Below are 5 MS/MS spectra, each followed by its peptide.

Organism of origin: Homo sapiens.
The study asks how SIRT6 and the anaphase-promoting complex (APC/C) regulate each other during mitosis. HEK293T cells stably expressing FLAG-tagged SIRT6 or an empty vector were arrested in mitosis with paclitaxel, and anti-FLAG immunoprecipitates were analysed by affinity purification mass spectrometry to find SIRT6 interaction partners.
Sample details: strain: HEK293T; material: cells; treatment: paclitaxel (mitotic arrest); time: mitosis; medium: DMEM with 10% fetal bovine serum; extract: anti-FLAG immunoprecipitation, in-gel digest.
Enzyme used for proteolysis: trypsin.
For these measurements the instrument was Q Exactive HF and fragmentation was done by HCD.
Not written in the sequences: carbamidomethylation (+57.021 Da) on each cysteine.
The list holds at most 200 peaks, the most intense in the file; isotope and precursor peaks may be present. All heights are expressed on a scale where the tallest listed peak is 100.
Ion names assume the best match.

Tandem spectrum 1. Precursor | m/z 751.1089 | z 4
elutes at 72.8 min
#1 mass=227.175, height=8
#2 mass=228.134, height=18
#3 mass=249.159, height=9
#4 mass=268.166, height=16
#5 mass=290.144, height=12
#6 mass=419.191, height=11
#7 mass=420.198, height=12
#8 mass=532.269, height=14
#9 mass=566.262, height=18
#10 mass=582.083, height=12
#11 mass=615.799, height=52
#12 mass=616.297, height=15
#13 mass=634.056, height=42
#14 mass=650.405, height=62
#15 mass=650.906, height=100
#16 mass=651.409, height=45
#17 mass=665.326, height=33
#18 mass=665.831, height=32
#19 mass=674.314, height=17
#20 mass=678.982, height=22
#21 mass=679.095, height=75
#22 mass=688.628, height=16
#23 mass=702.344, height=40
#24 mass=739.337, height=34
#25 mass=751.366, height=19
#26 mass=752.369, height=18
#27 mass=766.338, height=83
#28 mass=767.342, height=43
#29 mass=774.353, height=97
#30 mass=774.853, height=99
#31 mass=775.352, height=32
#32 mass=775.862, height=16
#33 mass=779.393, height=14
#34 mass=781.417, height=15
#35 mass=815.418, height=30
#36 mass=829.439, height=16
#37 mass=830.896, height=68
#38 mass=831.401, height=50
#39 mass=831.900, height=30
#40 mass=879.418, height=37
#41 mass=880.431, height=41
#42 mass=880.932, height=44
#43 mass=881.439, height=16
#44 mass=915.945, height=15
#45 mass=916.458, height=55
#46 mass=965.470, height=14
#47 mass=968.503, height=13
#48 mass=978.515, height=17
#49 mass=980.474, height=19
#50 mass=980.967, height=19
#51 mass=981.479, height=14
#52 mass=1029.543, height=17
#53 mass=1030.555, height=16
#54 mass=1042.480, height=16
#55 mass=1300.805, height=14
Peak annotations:
ion	m/z
y2	290.144
y3	419.191
y4	532.269
y6	766.338
y7	879.418
y8	1042.480
b15++	774.353
b16++	830.896
b17++	880.431
b18++	915.945
b19++	980.474
y6-CH4SO	702.344
y7-CH4SO	815.418
y6 13C	767.342
b15++ 13C	774.853
b15++ 13C2	775.352
b16++ 13C	831.401
b16++ 13C2	831.900
b17++ 13C	880.932
b17++ 13C2	881.439
Assignment: SNHAEAAQCLVHSAALVAEYLSM(+15.99)LEDR
Posterior probability: 0.90
Not ruled out: -
Precursor error: -0.2 ppm
Organism: Homo sapiens
Order not fixed by the main ion series: S1-A15, S22-M23, D26-R27

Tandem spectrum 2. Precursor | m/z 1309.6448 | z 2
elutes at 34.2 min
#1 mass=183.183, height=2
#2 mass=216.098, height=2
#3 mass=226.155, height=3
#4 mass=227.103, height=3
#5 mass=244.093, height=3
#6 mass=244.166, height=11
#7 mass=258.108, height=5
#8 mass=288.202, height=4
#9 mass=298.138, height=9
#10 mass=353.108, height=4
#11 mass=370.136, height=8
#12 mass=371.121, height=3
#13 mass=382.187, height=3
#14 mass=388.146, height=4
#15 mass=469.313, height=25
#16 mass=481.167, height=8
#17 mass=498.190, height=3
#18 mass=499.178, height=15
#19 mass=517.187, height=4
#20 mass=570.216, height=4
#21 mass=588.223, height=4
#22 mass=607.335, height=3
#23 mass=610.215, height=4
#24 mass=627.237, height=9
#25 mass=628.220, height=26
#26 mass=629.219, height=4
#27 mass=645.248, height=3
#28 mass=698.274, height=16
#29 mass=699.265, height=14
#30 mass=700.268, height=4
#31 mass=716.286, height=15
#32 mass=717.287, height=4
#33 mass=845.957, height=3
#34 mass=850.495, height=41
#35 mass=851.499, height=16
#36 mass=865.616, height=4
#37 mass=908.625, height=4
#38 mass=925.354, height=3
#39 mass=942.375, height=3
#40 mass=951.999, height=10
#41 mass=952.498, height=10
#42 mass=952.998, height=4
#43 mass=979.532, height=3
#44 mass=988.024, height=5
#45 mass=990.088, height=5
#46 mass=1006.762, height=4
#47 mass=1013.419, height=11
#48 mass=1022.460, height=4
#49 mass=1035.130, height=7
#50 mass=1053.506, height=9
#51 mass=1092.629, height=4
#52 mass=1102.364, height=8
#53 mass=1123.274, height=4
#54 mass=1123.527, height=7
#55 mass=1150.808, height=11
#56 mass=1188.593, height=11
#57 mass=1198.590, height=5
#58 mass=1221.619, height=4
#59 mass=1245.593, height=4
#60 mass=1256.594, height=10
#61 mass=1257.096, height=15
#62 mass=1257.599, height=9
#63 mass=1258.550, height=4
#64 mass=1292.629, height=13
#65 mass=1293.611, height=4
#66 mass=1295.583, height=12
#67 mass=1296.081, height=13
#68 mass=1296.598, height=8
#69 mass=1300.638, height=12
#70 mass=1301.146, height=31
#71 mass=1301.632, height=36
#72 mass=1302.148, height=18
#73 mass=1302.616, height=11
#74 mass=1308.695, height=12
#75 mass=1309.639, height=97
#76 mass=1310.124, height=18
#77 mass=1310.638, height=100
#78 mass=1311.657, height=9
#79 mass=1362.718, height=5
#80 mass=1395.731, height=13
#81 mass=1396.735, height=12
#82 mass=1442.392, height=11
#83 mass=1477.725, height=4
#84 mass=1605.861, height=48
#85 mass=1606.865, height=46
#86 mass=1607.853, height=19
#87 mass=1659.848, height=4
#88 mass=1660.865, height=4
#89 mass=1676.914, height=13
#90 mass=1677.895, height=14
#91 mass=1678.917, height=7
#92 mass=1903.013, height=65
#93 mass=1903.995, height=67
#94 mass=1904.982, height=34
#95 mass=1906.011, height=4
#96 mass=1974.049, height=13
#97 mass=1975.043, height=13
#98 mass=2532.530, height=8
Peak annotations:
ion	m/z
y2	244.166
y4	469.313
y7	850.495
y8	979.532
y9	1092.629
y12	1395.731
y14	1605.861
y15	1676.914
y17	1903.013
y17++	951.999
y18	1974.049
y23++	1245.593
b2	244.093
b4	388.146
b6	645.248
b7	716.286
b9	942.375
b10	1013.419
y2-H2O	226.155
b4-H2O	370.136
b4-NH3	371.121
b5-H2O	498.190
b5-NH3	499.178
b6-H2O	627.237
b6-NH3	628.220
b7-H2O	698.274
b7-NH3	699.265
b9-NH3	925.354
a2	216.098
p-H2O++	1300.638
p-NH3++	1301.146
p++	1309.639
int. PE	227.103
int. QE	258.108
int. EAP	298.138
int. PFH	382.187
int. PFHPK	607.335
b6-NH3 13C	629.219
b7-NH3 13C	700.268
b7 13C	717.287
y7 13C	851.499
y17++ 13C	952.498
y17++ 13C2	952.998
y12 13C	1396.735
y14 13C	1606.865
y18 13C	1975.043
Assignment: QDGSQEAPEAPLSSELEPFHPKPK
Posterior probability: 0.99
Not ruled out: -
Precursor error: +3.4 ppm
Organism: Homo sapiens
Order not fixed by the main ion series: G3-S4, Q5-E6, P8-E9, P11-L12, S13-E15, P18-H20, P21-K22, P23-K24

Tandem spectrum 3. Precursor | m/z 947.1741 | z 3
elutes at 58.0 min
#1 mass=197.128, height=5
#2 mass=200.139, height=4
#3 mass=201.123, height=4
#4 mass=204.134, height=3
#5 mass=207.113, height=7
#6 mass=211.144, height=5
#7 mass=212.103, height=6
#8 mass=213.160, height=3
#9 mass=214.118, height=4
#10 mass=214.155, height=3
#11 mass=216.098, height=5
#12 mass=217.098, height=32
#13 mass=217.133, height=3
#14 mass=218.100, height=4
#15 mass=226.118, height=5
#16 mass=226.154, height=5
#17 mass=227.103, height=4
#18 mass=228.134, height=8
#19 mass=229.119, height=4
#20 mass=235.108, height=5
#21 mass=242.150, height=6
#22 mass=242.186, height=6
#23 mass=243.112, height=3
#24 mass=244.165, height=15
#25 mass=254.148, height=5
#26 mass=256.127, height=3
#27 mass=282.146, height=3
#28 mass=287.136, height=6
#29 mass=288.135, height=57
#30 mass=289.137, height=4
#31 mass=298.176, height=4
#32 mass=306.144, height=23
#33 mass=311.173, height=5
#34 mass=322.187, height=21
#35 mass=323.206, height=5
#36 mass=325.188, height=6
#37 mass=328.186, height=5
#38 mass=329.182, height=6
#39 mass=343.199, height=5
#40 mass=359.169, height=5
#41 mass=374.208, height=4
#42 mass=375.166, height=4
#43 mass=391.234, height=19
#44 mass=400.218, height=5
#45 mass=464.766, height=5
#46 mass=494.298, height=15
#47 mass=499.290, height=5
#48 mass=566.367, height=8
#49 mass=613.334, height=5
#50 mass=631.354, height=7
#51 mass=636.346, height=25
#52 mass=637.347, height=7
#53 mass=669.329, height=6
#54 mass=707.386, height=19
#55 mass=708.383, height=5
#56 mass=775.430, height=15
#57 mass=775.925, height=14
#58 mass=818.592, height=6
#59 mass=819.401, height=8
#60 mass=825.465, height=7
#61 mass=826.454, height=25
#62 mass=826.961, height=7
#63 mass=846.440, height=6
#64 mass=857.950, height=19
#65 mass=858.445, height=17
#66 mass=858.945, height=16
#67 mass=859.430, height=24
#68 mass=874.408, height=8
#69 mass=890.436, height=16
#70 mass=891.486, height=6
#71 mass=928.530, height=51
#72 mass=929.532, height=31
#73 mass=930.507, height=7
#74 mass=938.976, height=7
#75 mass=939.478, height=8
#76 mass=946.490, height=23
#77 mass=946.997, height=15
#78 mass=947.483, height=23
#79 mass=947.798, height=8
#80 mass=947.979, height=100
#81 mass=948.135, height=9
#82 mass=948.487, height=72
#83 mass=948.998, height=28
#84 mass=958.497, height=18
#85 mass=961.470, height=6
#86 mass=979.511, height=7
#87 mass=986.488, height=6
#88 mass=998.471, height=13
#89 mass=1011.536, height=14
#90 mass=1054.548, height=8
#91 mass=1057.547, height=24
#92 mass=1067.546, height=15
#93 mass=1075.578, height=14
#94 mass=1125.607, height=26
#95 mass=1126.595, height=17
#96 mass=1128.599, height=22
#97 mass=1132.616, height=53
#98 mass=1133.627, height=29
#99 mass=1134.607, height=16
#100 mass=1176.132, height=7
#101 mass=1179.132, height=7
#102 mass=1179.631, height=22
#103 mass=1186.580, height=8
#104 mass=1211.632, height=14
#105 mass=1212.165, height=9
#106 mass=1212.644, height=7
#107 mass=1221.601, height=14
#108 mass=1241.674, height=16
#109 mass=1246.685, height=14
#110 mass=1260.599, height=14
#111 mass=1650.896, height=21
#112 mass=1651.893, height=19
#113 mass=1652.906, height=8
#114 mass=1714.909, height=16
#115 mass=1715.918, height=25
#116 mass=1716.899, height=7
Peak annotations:
ion	m/z
y3++	204.134
y4	494.298
y5	631.354
y8	928.530
y8++	464.766
y9	1075.578
y10	1132.616
y15	1714.909
y15++	857.950
y18++	1011.536
b2	235.108
b3	306.144
b11	1125.607
y2-H2O	242.186
y15-CH4SO	1650.896
b2-H2O	217.098
b3-H2O	288.135
a2	207.113
int. ASQ	287.136
int. PSL	298.176
int. SQL-H2O	311.173
int. SQL	329.182
int. SAIA	343.199
int. IASQ	400.218
b2-H2O 13C	218.100
b3-H2O 13C	289.137
y15++ 13C	858.445
y15++ 13C2	858.945
y8 13C	929.532
y10 13C	1133.627
y15-CH4SO 13C	1651.893
y15-CH4SO 13C2	1652.906
y15 13C	1715.918
Assignment: FSAIASQLVHAPPM(+15.99)QLGFPSLHSFIK
Posterior probability: 0.90
Not ruled out: -
Precursor error: +4.0 ppm
Organism: Homo sapiens
Order not fixed by the main ion series: F1-S2, I4-L8, V9-A11, P12-L16, P19-L21, F24-K26

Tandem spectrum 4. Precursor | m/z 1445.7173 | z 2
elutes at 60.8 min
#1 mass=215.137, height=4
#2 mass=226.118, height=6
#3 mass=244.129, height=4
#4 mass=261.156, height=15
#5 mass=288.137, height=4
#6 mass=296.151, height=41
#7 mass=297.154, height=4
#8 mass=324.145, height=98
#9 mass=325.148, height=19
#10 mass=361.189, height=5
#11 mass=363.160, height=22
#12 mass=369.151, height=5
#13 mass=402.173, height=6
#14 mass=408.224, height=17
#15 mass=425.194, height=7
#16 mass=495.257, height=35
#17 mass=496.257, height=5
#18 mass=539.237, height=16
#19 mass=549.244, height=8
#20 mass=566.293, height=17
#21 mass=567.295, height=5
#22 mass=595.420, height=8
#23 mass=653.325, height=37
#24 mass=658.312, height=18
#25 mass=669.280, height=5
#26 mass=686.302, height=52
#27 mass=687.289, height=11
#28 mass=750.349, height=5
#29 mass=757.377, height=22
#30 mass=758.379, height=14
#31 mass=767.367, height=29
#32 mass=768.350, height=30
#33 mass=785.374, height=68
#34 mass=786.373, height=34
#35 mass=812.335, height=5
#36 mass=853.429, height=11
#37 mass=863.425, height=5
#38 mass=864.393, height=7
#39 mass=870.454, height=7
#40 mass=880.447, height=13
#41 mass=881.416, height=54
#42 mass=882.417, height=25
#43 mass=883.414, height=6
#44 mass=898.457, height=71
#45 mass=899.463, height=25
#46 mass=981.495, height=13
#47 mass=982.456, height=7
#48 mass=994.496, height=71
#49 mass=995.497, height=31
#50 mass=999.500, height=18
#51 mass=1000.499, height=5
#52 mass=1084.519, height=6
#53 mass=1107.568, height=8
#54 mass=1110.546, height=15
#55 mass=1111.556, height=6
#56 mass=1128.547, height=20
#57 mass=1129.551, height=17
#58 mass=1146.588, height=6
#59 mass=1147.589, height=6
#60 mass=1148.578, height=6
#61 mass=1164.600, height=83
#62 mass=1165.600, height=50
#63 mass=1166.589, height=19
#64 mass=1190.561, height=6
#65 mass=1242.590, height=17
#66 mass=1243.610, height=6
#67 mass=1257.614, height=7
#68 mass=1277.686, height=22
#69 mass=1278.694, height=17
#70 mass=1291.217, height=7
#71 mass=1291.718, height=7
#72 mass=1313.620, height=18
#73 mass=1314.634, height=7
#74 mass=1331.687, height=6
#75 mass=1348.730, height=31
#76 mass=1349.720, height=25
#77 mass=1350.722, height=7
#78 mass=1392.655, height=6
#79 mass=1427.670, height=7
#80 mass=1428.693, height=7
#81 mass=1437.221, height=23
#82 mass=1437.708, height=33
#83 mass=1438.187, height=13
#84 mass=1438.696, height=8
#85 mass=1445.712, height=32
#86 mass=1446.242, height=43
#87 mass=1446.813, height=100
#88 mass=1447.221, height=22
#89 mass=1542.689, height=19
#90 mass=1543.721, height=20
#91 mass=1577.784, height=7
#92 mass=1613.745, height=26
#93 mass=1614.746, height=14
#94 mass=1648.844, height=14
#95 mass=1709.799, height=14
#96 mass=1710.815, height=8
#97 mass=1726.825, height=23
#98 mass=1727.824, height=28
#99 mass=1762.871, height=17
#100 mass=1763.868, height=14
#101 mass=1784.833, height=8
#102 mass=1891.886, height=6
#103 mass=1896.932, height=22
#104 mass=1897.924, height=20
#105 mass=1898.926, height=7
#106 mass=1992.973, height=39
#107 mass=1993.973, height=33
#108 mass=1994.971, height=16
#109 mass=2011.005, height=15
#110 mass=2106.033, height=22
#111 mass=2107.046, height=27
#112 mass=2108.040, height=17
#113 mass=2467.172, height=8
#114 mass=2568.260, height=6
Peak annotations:
ion	m/z
y2	261.156
y3	408.224
y4	495.257
y5	566.293
y6	653.325
y7	767.367
y8	881.416
y9	994.496
y10	1107.568
y11	1164.600
y12	1277.686
y13	1348.730
y15	1577.784
y16	1648.844
y17	1762.871
y19	1992.973
y20	2106.033
b2	324.145
b3	425.194
b4	539.237
b5	686.302
b6	785.374
b7	898.457
b8	999.500
b9	1128.547
b10	1242.590
b11	1313.620
b12	1427.670
b13	1542.689
b14	1613.745
b15	1726.825
b17	1896.932
y2-NH3	244.129
y7-NH3	750.349
y8-NH3	864.393
y11-H2O	1146.588
y11-NH3	1147.589
y13-NH3	1331.687
b5-NH3	669.280
b6-NH3	768.350
b7-H2O	880.447
b8-H2O	981.495
b9-H2O	1110.546
b15-NH3	1709.799
a2	296.151
a5	658.312
a6	757.377
p++	1445.712
int. IT	215.137
int. WT	288.137
int. NFV	361.189
int. WTNF	549.244
a2 13C	297.154
b2 13C	325.148
y4 13C	496.257
y5 13C	567.295
a6 13C	758.379
b6 13C	786.373
y8 13C	882.417
y8 13C2	883.414
b7 13C	899.463
y9 13C	995.497
b8 13C	1000.499
b9-H2O 13C	1111.556
b9 13C	1129.551
y11 13C	1165.600
y12 13C	1278.694
b11 13C	1314.634
b14 13C	1614.746
b15-NH3 13C	1710.815
b15 13C	1727.824
y17 13C	1763.868
b17 13C	1897.924
b17 13C2	1898.926
y19 13C	1993.973
y19 13C2	1994.971
y20 13C	2107.046
y20 13C2	2108.040
Assignment: HWTNFVITENANDAIGILNNSASFNK
Posterior probability: 0.99
Not ruled out: -
Precursor error: +5.4 ppm
Organism: Homo sapiens
Order not fixed by the main ion series: H1-W2, N25-K26

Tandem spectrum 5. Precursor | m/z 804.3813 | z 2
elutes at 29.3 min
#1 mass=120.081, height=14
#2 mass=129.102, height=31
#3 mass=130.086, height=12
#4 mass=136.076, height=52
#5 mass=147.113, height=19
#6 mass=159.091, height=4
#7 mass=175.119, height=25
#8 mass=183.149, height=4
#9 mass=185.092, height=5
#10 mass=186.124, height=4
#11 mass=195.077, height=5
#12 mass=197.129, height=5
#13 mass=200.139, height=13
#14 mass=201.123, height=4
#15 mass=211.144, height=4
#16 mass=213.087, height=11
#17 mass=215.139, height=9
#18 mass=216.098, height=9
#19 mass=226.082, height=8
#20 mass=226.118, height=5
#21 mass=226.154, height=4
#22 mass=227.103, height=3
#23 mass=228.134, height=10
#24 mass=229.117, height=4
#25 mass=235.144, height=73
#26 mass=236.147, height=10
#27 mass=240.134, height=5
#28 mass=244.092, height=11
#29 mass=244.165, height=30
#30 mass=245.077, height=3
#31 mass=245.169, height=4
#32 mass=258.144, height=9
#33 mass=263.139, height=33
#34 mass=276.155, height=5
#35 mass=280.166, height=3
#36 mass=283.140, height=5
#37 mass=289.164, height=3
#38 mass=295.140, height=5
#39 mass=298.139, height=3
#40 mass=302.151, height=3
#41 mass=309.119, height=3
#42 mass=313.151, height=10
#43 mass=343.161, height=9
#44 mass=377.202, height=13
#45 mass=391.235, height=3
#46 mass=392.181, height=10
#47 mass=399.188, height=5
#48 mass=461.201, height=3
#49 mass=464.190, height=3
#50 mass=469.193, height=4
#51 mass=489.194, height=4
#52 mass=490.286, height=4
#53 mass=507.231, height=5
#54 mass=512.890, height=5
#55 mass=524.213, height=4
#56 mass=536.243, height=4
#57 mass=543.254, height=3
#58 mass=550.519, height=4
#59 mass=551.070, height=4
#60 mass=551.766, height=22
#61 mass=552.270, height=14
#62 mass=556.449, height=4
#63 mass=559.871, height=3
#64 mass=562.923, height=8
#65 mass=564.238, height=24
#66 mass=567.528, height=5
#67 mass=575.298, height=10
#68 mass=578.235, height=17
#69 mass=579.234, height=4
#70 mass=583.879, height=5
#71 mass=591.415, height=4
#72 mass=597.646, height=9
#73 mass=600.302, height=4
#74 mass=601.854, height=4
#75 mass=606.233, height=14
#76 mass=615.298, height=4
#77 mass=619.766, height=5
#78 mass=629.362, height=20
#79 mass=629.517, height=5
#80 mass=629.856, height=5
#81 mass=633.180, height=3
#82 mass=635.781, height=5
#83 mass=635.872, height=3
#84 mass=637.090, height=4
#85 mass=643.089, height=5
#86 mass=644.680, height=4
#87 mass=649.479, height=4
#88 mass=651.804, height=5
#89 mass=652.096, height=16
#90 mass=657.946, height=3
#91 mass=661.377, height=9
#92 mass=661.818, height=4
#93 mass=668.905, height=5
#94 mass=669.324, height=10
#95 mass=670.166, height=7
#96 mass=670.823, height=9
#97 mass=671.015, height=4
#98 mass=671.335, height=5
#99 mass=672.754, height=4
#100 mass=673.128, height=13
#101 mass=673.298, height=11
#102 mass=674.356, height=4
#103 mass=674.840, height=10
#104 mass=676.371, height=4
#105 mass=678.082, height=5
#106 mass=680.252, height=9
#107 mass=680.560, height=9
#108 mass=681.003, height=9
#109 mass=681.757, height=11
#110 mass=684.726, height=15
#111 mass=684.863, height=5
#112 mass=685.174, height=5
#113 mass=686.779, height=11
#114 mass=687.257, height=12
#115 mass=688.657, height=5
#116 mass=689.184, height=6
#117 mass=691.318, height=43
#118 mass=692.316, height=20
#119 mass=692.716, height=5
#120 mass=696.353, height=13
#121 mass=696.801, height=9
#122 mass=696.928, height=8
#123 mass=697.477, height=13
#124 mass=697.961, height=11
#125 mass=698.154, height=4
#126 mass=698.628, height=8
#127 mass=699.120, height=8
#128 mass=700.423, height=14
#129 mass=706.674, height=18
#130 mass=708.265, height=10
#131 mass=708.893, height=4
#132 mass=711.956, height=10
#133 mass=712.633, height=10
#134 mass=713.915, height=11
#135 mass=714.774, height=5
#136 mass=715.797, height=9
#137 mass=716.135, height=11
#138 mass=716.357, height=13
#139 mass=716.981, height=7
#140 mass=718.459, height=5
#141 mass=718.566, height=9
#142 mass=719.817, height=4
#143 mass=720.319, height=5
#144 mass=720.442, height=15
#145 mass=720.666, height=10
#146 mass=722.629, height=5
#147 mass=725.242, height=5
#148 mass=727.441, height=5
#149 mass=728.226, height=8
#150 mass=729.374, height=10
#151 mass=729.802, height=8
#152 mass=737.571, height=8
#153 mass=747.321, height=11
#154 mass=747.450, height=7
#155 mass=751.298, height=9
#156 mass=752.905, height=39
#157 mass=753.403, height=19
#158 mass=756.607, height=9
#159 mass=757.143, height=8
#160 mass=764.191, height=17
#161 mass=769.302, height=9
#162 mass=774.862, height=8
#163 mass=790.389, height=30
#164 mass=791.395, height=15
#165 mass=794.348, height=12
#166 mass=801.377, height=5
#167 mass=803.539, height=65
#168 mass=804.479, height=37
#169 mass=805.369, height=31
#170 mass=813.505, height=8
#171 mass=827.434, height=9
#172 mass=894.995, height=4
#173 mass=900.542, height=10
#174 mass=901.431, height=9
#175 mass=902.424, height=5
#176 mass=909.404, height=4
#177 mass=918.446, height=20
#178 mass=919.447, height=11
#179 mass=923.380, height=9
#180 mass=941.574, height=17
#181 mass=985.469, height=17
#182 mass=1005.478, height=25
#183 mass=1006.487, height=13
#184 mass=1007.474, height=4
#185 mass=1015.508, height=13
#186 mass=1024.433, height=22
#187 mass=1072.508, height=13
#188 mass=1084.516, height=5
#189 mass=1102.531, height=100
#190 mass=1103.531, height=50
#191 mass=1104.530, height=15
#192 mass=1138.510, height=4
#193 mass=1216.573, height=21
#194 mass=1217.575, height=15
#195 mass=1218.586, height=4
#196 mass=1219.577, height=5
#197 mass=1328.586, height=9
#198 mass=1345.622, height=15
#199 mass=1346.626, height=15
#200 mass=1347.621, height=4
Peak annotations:
ion	m/z
y1	175.119
y3	464.190
y4	578.235
y5	691.318
y6	790.389
y7	918.446
y8	1005.478
y9	1102.531
y9++	551.766
y10	1216.573
y11	1345.622
b2	263.139
b3	392.181
y9-H2O	1084.516
y9-NH3++	543.254
y11-NH3	1328.586
b4-NH3	489.194
a2	235.144
int. PSQ-H2O	295.140
int. PSQ	313.151
int. VEN	343.161
Imm-Y	136.076
a2 13C	236.147
y9++ 13C	552.270
y4 13C	579.234
y5 13C	692.316
y6 13C	791.395
y7 13C	919.447
y8 13C	1006.487
y9 13C	1103.531
y9 13C2	1104.530
y10 13C	1217.575
y10 13C2	1218.586
y11 13C	1346.626
y11 13C2	1347.621
Assignment: YVENPSQVLNCER
Posterior probability: 0.99
Not ruled out: -
Precursor error: +4.4 ppm
Organism: Homo sapiens
Order not fixed by the main ion series: Y1-V2, C11-E12